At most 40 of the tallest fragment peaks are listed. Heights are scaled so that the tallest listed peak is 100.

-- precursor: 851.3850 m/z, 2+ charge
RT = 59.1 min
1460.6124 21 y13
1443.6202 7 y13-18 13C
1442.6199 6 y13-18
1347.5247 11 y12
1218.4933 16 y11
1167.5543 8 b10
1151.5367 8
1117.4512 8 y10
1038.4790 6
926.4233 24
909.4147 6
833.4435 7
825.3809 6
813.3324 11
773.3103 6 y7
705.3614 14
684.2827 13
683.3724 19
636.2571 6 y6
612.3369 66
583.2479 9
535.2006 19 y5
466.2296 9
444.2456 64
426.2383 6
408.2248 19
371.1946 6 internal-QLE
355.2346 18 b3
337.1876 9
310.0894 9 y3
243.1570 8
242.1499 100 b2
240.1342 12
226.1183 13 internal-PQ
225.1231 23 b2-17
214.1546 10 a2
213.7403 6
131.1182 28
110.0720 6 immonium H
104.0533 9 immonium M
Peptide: IQLETSEQHTPQMGC (0.99)
Modifications: none
Molecular formula: C69H112N20O26S2
Precursor mass error: +3.3 ppm
Intensity explained: 46%
Cleavages seen: 8 of 14
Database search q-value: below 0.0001
Source protein: Rap1 GTPase-activating protein 1 (Rap1gap, A2ALS5)
Residues: 649-663
Taxon: Mus musculus
Measured neutral mass: 1700.755 Da

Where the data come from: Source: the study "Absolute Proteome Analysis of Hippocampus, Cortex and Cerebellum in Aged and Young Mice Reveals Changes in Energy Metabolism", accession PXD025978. Organism(s): Mus musculus. Sample conditions: strain: C57BL/10J; extract: SDS lysate, MED FASP LysC and trypsin digest. For digestion, trypsin was used. For these measurements the instrument was Q Exactive HF and fragmentation was done by HCD.